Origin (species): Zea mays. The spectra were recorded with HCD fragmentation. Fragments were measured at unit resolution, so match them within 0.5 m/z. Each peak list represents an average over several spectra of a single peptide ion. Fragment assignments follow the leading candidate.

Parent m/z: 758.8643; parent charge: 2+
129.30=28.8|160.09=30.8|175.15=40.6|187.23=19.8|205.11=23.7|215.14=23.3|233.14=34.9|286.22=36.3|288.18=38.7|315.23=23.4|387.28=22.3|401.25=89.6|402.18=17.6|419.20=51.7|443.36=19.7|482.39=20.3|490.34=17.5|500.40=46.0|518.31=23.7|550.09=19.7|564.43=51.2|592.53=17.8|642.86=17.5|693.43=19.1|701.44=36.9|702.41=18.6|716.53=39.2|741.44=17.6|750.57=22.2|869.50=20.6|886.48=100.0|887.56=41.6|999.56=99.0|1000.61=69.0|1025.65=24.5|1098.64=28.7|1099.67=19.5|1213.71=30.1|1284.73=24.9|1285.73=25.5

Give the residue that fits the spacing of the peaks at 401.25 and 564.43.
For a gap of 163.18, the match is tyrosine (Y), with residue mass 163.06.

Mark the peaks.
175.15: y(1), 401.25: y(3), 564.43: y(4), 701.44: y(5), 886.48: y(7), 999.56: y(8), 500.40: y(8)^2, 1098.64: y(9), 550.09: y(9)^2, 1213.71: y(10), 1284.73: y(11), 642.86: y(11)^2, 693.43: y(12)^2, 233.14: b(2), 419.20: b(4), 518.31: b(5), 869.50: y(7)-NH3, 215.14: b(2)-H2O, 286.22: b(3)-H2O, 205.11: a(2), 490.34: a(5), 741.44: b(7)-H2O or y(6)-NH3, 402.18: y(3) M+1, 702.41: y(5) M+1, 887.56: y(7) M+1, 1000.61: y(8) M+1, 1099.67: y(9) M+1

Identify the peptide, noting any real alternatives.
- MTADVLQGHYPER (99%)